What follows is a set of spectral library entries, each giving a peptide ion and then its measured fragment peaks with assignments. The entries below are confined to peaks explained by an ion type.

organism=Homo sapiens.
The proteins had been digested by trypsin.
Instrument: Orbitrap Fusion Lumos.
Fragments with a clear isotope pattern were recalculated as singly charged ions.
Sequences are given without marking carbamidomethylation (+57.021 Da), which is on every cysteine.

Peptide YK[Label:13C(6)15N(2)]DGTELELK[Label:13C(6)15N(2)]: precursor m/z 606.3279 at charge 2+
136.076	2	immonium Y
137.116	16	y_1-H2O
155.127	3	y_1
268.211	4	y_2
300.180	4	b_2
415.206	2	b_3
597.320	2	precursor-H2O++
797.451	7	y_7
912.477	33	y_8
944.445	2	b_8
1048.588	11	y_9
1211.647	100	precursor
How sure: 0.99